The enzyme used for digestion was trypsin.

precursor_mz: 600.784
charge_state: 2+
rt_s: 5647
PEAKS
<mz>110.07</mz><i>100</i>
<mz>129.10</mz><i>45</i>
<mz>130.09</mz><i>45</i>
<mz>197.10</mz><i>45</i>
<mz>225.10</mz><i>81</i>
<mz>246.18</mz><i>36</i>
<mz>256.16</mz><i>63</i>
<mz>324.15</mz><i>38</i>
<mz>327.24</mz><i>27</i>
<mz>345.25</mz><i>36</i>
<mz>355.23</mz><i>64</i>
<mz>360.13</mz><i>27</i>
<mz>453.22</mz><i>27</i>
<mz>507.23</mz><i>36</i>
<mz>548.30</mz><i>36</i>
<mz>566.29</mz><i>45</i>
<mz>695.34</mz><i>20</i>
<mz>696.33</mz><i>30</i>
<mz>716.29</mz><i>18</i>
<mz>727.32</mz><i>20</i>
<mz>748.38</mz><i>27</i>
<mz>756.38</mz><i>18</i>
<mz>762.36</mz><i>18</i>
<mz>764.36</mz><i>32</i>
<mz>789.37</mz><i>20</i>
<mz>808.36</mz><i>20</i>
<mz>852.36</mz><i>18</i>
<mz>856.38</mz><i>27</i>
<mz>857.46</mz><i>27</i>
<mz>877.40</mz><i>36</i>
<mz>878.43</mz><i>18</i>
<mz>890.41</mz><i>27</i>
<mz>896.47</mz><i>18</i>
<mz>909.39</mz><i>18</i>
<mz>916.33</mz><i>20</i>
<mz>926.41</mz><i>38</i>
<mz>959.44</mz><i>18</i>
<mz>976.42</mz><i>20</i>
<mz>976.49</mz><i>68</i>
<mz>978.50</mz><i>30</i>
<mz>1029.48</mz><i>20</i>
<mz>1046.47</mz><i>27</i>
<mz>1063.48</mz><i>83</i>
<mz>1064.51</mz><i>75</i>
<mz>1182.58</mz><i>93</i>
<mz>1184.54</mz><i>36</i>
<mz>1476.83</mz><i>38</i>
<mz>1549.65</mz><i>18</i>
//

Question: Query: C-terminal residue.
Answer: Lysine (K).

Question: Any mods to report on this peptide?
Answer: Affirmative: carbamidomethylation on C7.

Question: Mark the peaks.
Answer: 748.38 [y6], 877.40 [y7 +E], 976.49 [y8 +V], 225.10 [b2 +HS], 453.22 [b4 +VE], 566.29 [b5 +L], 695.34 [b6 +E], 926.41 [b8 +C[+57.0215]A], 959.44 [y8-NH3], 1046.47 [y9-NH3], 197.10 [a2], 360.13 [int. C[+57.0215]AQ], 110.07 [immonium H]

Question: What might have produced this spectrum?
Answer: HSVELEC[+57.0215]AQK
P(correct): 99%

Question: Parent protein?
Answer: 7-cyano-7-deazaguanine synthase (queC, O25356, Helicobacter pylori), residues 41 to 50.

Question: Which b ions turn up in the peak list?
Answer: b2, b4, b5, b6 and b8.

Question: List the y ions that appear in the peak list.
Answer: y6, y7 and y8.